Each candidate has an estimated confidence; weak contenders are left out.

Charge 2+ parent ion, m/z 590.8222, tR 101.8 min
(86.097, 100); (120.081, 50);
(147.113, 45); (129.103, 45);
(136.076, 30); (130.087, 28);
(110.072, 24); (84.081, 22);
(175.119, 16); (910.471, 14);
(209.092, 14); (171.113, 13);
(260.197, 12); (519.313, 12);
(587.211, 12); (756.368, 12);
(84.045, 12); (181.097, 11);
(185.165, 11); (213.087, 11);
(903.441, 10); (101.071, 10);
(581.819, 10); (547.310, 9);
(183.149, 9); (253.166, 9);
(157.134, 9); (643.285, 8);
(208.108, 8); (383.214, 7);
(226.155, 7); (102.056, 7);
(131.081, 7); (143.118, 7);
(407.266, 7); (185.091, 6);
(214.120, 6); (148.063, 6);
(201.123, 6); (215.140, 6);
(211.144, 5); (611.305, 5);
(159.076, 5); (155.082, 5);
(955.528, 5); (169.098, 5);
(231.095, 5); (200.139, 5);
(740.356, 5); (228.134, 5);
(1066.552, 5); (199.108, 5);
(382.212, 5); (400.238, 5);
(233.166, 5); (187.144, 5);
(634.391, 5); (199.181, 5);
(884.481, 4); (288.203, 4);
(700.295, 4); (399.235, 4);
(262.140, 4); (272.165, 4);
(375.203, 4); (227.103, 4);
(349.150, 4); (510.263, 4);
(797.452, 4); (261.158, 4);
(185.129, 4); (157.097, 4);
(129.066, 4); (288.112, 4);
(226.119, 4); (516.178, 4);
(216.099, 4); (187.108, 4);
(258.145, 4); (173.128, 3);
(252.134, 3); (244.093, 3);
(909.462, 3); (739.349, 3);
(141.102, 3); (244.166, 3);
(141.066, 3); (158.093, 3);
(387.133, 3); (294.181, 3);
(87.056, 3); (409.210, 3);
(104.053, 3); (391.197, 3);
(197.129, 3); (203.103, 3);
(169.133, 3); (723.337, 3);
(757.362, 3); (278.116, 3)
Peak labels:
ion	m/z
y1	147.113
y2	260.197
y3	407.266
y5	634.391
y6	797.452
y6²⁺	399.235
y7	884.481
y8	955.528
b2	226.119
y1-H2O	129.103
y1-NH3	130.087
b2-H2O	208.108
b2-NH3	209.092
b6-H2O	643.285
b7-H2O	756.368
b7-NH3	757.362
b8-H2O	903.441
a1	101.071
precursor-H2O²⁺	581.819
internal AS-CO	131.081
internal AS-H2O	141.066
internal PA-CO	141.102
internal AS	159.076
internal PA	169.098
internal NL-CO	200.139
internal NL	228.134
internal LF-CO	233.166
internal LF	261.158
internal NLF	375.203
internal YNL	391.197
Q-NH3 immonium	84.045
K-NH3 immonium	84.081
L/I immonium	86.097
N immonium	87.056
F immonium	120.081
Y immonium	136.076
Interpretation: QPASYNLFIK (confidence 0.99)
Modified residues: none; Molecular formula: C56H85N13O15; Calculated monoisotopic mass: 1179.6288 Da; Mass error: +0.9 ppm; Observed mass: 1179.630 Da; Order not fixed by the main ion series: Q1-P2, N6-L7

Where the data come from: Organisms in this study: Caenorhabditis elegans and Homo sapiens. Proteolysis was carried out with trypsin. Spectra from Q Exactive HF, fragmentation method HCD.